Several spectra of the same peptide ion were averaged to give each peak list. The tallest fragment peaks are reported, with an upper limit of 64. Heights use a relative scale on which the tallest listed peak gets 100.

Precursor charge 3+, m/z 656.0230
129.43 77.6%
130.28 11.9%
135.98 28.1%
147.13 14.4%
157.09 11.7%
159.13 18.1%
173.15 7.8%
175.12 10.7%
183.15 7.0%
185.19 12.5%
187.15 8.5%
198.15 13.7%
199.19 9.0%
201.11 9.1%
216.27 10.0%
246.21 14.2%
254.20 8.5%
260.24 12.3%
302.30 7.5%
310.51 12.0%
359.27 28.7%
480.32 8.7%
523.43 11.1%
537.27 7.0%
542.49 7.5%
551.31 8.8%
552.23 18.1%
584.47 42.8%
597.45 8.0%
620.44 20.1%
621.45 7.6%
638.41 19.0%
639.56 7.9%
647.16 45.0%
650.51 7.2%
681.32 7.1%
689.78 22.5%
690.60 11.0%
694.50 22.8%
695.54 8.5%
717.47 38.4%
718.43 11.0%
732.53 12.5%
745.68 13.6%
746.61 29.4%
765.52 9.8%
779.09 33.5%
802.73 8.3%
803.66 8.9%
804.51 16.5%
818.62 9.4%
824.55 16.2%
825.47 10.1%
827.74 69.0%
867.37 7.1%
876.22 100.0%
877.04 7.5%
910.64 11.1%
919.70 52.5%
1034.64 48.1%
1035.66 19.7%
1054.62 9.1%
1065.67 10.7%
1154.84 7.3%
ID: KSPPPRPGDPLWSAGYLK, 0.99
Mods: none | Backbone bonds with an ion: 12 of 17
Annotation: 876.22 (y16++) | 827.74 (y15++) | 919.70 (y17++) | 1034.64 (y9) | 584.47 (y16+++) | 779.09 (y14++) | 135.98 (imm(Y)) | 620.44 (y6-H2O) | 1035.66 (y9 isotope) | 638.41 (y6) | 552.23 (y15+++) | 159.13 (imm(W)) | 824.55 (y7) | 147.13 (y1) | 198.15 (b2-H2O) | 732.53 (a7) | 260.24 (y2) | 157.09 (b3++) | 910.64 (b17++ or y17-H2O++) | 825.47 (y7 isotope) | 216.27 (b2) | 818.62 (y15-H2O++) | 551.31 (y5) | 480.32 (y4) | 254.20 (b5++) | 639.56 (y6 isotope)

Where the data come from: Taxonomy: Zea mays. The fragments were produced by HCD. The fragment scans are low resolution (about ±0.5 m/z).